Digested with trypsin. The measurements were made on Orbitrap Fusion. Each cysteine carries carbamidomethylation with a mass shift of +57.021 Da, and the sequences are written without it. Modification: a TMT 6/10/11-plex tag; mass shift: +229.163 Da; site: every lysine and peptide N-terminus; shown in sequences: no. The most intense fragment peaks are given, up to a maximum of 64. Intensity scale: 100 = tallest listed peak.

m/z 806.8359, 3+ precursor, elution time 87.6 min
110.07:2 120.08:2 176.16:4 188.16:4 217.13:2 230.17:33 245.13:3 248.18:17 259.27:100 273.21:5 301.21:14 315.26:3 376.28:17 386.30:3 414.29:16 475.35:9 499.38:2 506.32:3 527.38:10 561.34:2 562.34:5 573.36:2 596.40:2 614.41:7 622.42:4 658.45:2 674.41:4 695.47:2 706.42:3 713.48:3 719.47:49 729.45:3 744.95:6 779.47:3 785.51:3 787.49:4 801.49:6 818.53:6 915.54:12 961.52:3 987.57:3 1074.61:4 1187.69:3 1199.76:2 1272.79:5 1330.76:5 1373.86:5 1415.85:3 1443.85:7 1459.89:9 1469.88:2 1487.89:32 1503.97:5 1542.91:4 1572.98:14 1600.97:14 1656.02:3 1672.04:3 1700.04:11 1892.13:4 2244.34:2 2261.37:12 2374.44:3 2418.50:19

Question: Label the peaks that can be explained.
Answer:
376.28 → y1
475.35 → y2
622.42 → y3
719.47 → y4
818.53 → y5
1503.97 → y9
1892.13 → y13
301.21 → b1
414.29 → b2
527.38 → b3
614.41 → b4
713.48 → b5
915.54 → b7
1272.79 → b8
1373.86 → b9
1487.89 → b10
1600.97 → b11
1700.04 → b12
596.40 → b4-H2O
695.47 → b5-H2O
1469.88 → b10-H2O
273.21 → a1
386.30 → a2
499.38 → a3
1459.89 → a10
1572.98 → a11
1672.04 → a12
2418.50 → p
217.13 → int. PF-CO
245.13 → int. PF
573.36 → int. KTN
120.08 → Imm-F
230.17 → intact tag

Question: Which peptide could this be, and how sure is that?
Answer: ALISVSDKTNLVPFVK (very strong, 99%)

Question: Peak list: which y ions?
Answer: y1, y2, y3, y4, y5, y9 and y13.

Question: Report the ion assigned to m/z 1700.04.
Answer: The ion b12 accounts for m/z 1700.04: the first 12 residues (ALISVSDKTNLV), charge 1+.

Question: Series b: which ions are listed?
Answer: b1, b2, b3, b4, b5, b7, b8, b9, b10, b11 and b12.

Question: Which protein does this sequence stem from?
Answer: Bifunctional purine biosynthesis protein PurH (purH, P12048), residues 6 to 21.